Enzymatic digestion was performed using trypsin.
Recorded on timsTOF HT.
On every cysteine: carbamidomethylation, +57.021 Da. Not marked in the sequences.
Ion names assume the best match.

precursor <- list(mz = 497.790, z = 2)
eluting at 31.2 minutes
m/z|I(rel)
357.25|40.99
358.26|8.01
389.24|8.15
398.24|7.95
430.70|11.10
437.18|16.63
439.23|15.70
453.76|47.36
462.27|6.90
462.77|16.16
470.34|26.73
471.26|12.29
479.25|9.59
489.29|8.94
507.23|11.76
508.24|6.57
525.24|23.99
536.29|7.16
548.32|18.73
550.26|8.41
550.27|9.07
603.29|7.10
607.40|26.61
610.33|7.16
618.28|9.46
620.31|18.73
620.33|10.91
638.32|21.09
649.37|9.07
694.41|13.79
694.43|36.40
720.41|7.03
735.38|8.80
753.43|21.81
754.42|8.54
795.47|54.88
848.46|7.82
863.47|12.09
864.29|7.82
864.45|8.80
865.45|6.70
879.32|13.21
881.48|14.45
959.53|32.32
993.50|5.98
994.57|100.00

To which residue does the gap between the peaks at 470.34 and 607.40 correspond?
Spacing 137.06 -> histidine (H), residue mass 137.06.

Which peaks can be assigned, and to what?
357.25 is y3; 389.24 is y7-H2O^2; 398.24 is y7^2; 439.23 is int TSHL; 453.76 is y8-NH3^2; 462.27 is y8^2; 470.34 is y4; 507.23 is b5-H2O; 525.24 is b5; 607.40 is y5; 620.31 is b6-H2O; 638.32 is b6; 694.43 is y6; 735.38 is b7; 795.47 is y7; 848.46 is b8; 994.57 is precursor

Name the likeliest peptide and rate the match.
AQTSHLPLK
Confidence: high

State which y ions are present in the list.
y3, y4, y5, y6, y7 and y8.

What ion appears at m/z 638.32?
At m/z 638.32: b6, corresponding to the first 6 residues (AQTSHL), charge 1+.

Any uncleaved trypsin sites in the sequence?
There are none.